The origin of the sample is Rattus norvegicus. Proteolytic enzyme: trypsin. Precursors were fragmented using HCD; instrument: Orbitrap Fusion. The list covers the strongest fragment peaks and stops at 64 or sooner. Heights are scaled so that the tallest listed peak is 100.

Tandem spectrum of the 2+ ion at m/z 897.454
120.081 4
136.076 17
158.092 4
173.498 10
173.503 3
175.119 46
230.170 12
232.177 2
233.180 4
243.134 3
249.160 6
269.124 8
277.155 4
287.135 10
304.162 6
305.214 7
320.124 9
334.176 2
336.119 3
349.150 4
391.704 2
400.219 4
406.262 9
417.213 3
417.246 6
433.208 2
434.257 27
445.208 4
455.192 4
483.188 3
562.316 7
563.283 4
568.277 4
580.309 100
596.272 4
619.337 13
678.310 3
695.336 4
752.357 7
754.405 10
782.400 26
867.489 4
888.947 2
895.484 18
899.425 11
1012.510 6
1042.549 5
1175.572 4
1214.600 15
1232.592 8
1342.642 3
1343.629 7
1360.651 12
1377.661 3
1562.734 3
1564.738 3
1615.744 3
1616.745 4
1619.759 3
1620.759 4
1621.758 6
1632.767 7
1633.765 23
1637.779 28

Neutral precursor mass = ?
With 1.00728 as the proton mass, (m/z − 1.00728) × 2 = 1792.893 Da.

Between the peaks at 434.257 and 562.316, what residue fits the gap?
The distance between the peaks is 128.059, which fits the residue mass of glutamine (Q), 128.059.

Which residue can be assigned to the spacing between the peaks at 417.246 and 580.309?
Peak-to-peak difference 163.063; matches tyrosine (Y), residue mass 163.063.

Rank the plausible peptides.
* [TMTpro]-EQGYIFGDYIER	secure

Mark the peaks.
120.081 is immonium F, 136.076 is immonium Y, 158.092 is y(1)-NH3, 175.119 is y(1), 243.134 is IE internal, 249.160 is YI-CO internal, 277.155 is YI internal, 287.135 is y(2)-NH3, 304.162 is y(2), 305.214 is intact tag, 320.124 is FGD internal, 334.176 is GYI internal, 336.119 is GDY internal, 349.150 is QGY internal, 400.219 is y(3)-NH3, 406.262 is a(1), 417.246 is y(3), 433.208 is IFGD internal, 434.257 is b(1), 483.188 is FGDY internal, 562.316 is b(2), 563.283 is y(4)-NH3, 580.309 is y(4), 619.337 is b(3), 678.310 is y(5)-NH3, 695.336 is y(5), 752.357 is y(6), 754.405 is a(4), 782.400 is b(4), 867.489 is a(5), 888.947 is precursor-NH3++, 895.484 is b(5), 899.425 is y(7), 1012.510 is y(8), 1042.549 is b(6), 1175.572 is y(9), 1214.600 is b(8), 1232.592 is y(10), 1342.642 is y(11)-H2O, 1343.629 is y(11)-NH3, 1360.651 is y(11), 1377.661 is b(9)

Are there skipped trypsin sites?
Missed cleavages: none.

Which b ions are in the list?
b1, b2, b3, b4, b5, b6, b8 and b9.

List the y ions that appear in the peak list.
y1, y2, y3, y4, y5, y6, y7, y8, y9, y10 and y11.